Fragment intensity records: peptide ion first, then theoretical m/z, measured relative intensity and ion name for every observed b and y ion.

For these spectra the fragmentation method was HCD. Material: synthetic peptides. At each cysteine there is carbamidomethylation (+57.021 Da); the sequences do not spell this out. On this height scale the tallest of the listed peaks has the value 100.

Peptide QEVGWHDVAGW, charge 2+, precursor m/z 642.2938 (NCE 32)
262.119 = 100 <y2>
205.097 = 100 <y1>
258.108 = 33 <b2>
684.310 = 17 <y6>
1026.479 = 16 <y9>
927.411 = 15 <y8>
951.432 = 11 <b8>
333.156 = 11 <y3>
852.363 = 11 <b7>
1022.469 = 9 <b9>
357.177 = 9 <b3>
1079.490 = 8 <b10>
737.337 = 6 <b6>
426.685 = 6 <b7 2+>
870.389 = 4 <y7>
1155.522 = 3 <y10>

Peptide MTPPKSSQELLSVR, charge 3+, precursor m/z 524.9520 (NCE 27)
670.880 = 100 <y12 2+>
622.354 = 13 <y11 2+>
233.095 = 12 <b2>
474.303 = 8 <y4>
721.404 = 7 <y13 2+>
361.219 = 5 <y3>
587.388 = 4 <y5>
716.430 = 2 <y6>
573.828 = 2 <y10 2+>
1018.553 = 2 <y9>
175.119 = 1 <y1>
1243.700 = 1 <y11>
1146.648 = 1 <y10>
294.197 = 1 <y5 2+>
237.655 = 1 <y4 2+>
274.187 = 1 <y2>
931.521 = 1 <y8>
986.461 = 1 <b9>
650.334 = 1 <b12 2+>
844.489 = 1 <y7>
493.734 = 1 <b9 2+>
1099.545 = 1 <b10>

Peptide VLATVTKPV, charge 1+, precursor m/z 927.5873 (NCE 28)
385.245 = 100 <b4>
713.456 = 95 <b7>
484.313 = 92 <b5>
585.361 = 61 <b6>
343.234 = 39 <y3>
215.139 = 35 <y2>
444.282 = 32 <y4>
284.197 = 24 <b3>
810.508 = 20 <b8>
644.398 = 15 <y6>
213.160 = 11 <b2>
543.350 = 10 <y5>

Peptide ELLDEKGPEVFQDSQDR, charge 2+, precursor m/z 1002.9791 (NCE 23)
1277.576 = 100 <y11>
767.860 = 87 <y13 2+>
994.459 = 63 <y8>
1220.554 = 31 <y10>
703.339 = 30 <y12 2+>
881.916 = 28 <y15 2+>
505.237 = 27 <y4>
825.374 = 26 <y14 2+>
895.390 = 24 <y7>
600.288 = 20 <b5>
1500.722 = 20 <b13>
785.404 = 18 <b7>
175.119 = 17 <y1>
938.458 = 16 <y16 2+>
728.383 = 15 <b6>
1405.671 = 12 <y12>
1830.839 = 11 <b16>
1110.568 = 11 <b10>
243.134 = 9 <b2>
471.245 = 8 <b4>
1534.713 = 7 <y13>
620.263 = 6 <y5>
1011.499 = 6 <b9>
748.322 = 5 <y6>
1649.740 = 4 <y14>
1257.636 = 4 <b11>
356.218 = 3 <b3>
290.146 = 3 <y2>
1385.695 = 2 <b12>
1123.501 = 2 <y9>

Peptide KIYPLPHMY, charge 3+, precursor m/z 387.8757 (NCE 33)
405.250 = 100 <b3>
547.233 = 50 <y4>
502.302 = 40 <b4>
450.181 = 37 <y3>
313.122 = 8 <y2>
182.081 = 7 <y1>
242.186 = 4 <b2>
615.386 = 2 <b5>
274.120 = 2 <y4 2+>
660.317 = 1 <y5>
712.439 = 1 <b6>
757.370 = 1 <y6>

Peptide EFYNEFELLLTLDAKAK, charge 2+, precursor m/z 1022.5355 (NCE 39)
277.118 = 100 <b2>
417.282 = 54 <y4>
746.441 = 36 <y7>
859.525 = 34 <y8>
346.245 = 34 <y3>
532.309 = 30 <y5>
218.150 = 30 <y2>
972.609 = 22 <y9>
645.393 = 22 <y6>
1214.735 = 14 <y11>
683.267 = 11 <b5>
1085.693 = 11 <y10>
554.225 = 10 <b4>
147.113 = 10 <y1>
440.182 = 6 <b3>
1490.846 = 5 <y13>
1361.804 = 5 <y12>

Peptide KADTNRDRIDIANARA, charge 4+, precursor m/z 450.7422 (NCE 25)
557.956 = 100 <y15 3+>
495.934 = 30 <y13 3+>
395.871 = 29 <b10 3+>
534.276 = 22 <y14 3+>
615.357 = 12 <y6>
431.236 = 7 <y4>
315.166 = 6 <b3>
502.273 = 3 <y5>
457.244 = 3 <b12 3+>
500.288 = 2 <y9 2+>
317.193 = 1 <y3>
433.565 = 1 <b11 3+>
462.252 = 1 <y12 3+>
495.259 = 1 <b13 3+>
401.196 = 1 <b7 2+>
200.139 = 1 <b2>

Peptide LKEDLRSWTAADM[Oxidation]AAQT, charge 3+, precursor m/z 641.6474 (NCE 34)
693.854 = 100 <b12 2+>
120.066 = 83 <y1>
767.372 = 32 <b13 2+>
600.822 = 23 <b10 2+>
636.341 = 18 <b11 2+>
248.124 = 17 <y2>
242.186 = 14 <b2>
565.304 = 12 <b9 2+>
802.891 = 11 <b14 2+>
1386.701 = 9 <b12>
1271.674 = 7 <b11>
1200.637 = 7 <b10>
1028.552 = 6 <b8>
371.229 = 6 <b3>
486.256 = 5 <b4>
1129.600 = 5 <b9>
514.780 = 2 <b8 2+>